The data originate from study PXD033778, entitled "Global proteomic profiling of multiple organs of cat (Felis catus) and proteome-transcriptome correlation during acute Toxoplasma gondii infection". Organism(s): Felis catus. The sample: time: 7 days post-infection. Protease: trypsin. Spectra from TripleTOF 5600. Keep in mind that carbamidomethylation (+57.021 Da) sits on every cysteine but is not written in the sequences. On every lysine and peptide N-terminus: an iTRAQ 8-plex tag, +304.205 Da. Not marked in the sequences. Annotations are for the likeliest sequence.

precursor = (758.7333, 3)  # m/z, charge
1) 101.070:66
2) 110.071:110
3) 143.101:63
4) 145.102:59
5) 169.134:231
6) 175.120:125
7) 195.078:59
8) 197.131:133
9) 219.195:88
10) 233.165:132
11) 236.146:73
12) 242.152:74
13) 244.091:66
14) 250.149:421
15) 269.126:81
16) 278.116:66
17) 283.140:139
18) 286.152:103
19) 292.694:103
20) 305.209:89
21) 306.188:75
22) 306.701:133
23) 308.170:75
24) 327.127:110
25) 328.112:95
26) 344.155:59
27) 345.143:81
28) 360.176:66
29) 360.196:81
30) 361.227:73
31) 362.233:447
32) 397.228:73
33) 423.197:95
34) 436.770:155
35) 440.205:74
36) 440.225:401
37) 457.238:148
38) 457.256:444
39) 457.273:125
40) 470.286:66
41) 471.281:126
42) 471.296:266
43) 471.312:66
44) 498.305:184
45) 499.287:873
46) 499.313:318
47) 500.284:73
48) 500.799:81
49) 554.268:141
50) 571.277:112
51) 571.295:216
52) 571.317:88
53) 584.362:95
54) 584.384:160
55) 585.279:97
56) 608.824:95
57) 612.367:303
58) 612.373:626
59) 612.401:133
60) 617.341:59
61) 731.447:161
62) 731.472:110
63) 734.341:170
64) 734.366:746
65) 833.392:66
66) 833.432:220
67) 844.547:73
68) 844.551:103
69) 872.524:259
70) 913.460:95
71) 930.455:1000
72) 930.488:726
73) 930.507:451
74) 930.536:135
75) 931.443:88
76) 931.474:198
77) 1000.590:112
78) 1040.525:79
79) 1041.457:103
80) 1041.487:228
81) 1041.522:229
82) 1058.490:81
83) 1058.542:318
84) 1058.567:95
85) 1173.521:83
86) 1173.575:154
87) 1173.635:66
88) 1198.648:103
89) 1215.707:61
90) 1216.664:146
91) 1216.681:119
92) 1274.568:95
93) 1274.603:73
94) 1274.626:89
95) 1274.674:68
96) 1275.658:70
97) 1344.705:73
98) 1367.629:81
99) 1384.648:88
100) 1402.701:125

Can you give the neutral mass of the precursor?
Neutral mass: 2273.178 Da; formula: (m/z − 1.00728) × 3.

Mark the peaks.
175.120 y1, 360.196 y3, 457.256 y4, 571.295 y5, 286.152 y5++, 734.366 y6, 833.432 y7, 930.488 y8, 1058.542 y9, 1173.575 y10, 1274.603 y11, 362.233 b1, 499.287 b2, 250.149 b2++, 612.373 b3, 872.524 b5, 436.770 b5++, 1000.590 b6, 500.799 b6++, 1216.664 b8, 608.824 b8++, 1344.705 b9, 440.225 y4-NH3, 554.268 y5-NH3, 913.460 y8-NH3, 457.238 y8-NH3++, 1041.522 y9-NH3, 1384.648 y12-H2O, 1198.648 b8-H2O, 471.296 a2, 584.384 a3, 242.152 internal LQ, 244.091 internal DQ, 269.126 internal NPG, 278.116 internal YN, 283.140 internal PGQ, 345.143 internal QTD, 101.070 imm. Q, 110.071 imm. H

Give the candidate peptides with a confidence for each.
{"GHLFLQTDQPVYNPGQR": "99%"}

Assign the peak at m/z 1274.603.
m/z 1274.603 is identified as y11, representing the last 11 residues (TDQPVYNPGQR), charge 1+.